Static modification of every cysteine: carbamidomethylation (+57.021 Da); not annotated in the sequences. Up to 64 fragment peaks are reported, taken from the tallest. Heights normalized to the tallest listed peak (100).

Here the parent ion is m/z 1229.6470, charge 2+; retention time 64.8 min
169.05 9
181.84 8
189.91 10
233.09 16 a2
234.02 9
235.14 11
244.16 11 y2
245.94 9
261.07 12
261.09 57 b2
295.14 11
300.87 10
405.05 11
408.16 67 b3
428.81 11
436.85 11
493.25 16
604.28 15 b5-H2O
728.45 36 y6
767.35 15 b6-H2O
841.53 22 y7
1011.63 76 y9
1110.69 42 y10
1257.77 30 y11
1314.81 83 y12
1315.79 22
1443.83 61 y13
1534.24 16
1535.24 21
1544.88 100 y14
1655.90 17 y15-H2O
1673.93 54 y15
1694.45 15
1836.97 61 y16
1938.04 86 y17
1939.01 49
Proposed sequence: MEFITYETEGFVGILTINRPK
Assignment confidence: very high, 99%
Modifications: none | Precursor mass error: +7.3 ppm | Intensity explained: 76% | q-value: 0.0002 | Protein: short-chain-enoyl-CoA hydratase (crt, B0M9N3) | Organism: Anaerostipes caccae | Residues whose order the peaks leave open: M1-E2, G13-I14, T16-R19, P20-K21

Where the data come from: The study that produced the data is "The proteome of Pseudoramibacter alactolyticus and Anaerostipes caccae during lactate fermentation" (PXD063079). Species listed for the study: Anaerostipes caccae and Pseudoramibacter alactolyticus. Conditions of this sample: material: cells; time: mid-exponential phase. The peptides result from digestion with trypsin. The peptide ions were fragmented by HCD; the mass spectrometer was Q Exactive.